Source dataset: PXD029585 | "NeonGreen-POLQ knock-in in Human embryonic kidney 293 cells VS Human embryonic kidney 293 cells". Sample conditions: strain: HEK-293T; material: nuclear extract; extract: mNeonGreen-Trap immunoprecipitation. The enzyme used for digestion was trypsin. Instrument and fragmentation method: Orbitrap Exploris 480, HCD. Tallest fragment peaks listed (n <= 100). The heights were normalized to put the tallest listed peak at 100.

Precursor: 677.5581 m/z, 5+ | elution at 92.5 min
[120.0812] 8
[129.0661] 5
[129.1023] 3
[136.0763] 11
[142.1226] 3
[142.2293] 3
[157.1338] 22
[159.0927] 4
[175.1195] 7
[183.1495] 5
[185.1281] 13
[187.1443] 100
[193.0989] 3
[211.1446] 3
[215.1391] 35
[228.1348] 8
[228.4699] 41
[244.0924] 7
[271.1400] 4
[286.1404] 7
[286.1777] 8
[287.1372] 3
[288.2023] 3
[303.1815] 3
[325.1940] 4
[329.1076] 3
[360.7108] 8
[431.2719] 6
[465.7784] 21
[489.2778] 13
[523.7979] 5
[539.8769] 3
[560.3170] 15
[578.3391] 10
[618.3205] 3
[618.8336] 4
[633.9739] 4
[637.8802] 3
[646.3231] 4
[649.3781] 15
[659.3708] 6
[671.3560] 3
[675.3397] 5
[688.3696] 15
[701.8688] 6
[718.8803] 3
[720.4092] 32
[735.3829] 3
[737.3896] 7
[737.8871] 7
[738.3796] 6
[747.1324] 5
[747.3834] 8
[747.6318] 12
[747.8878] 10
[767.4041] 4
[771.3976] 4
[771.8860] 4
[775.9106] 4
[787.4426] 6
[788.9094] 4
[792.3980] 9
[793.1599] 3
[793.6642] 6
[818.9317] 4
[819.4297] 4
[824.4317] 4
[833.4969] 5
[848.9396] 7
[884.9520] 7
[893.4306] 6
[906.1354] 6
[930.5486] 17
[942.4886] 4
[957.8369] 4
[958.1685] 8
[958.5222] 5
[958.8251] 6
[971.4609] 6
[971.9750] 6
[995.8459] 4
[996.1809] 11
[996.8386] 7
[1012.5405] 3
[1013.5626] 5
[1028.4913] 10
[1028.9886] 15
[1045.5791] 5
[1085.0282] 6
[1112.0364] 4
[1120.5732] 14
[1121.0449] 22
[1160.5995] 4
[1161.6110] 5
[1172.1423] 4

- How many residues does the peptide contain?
  Length: 30 residues.

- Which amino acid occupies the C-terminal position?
  The residue is arginine (R).

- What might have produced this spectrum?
  TIALNGVEDVRTVLEHYALEDDPLAAFKQR
Probability correct: 99%
Lower-ranked matches: nothing close

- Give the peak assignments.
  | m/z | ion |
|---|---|
| 120.08 | Imm-F |
| 136.08 | Imm-Y |
| 157.13 | int(IA-CO) |
| 175.12 | y1 |
| 183.15 | int(PL-CO) |
| 185.13 | int(IA) |
| 187.14 | a2 |
| 211.14 | int(PL) |
| 215.14 | b2 |
| 228.13 | int(LN) |
| 271.14 | int(NGV) |
| 286.14 | int(GVE) |
| 286.18 | b3 |
| 303.18 | y2 |
| 325.19 | y5++ |
| 360.71 | y6++ |
| 431.27 | y3 |
| 465.78 | y8++ |
| 578.34 | y4 |
| 649.38 | y5 |
| 701.87 | y12++ |
| 720.41 | y6 |
| 737.39 | y13++ |
| 737.89 | y13++ 13C |
| 818.93 | y14++ |
| 819.43 | y14++ 13C |
| 824.43 | y21+++ |
| 833.50 | y7 |
| 930.55 | y8 |
| 957.84 | y25+++ |
| 958.17 | y25+++ 13C |
| 995.85 | y26+++ |
| 996.18 | y26+++ 13C |
| 1012.54 | b10 |
| 1045.58 | y9 |
| 1160.60 | y10 |
| 1161.61 | y10 13C |

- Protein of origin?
  Mitochondrial import inner membrane translocase subunit TIM50 (TIMM50, Q3ZCQ8), residues 285 to 314.

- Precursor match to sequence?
  Theory gives m/z 677.5577; the error is then +0.6 ppm.

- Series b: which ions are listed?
  b2, b3 and b10.

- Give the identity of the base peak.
  The signal at m/z 187.1443 is annotated a2: the first 2 residues (TI), charge 1+, minus CO.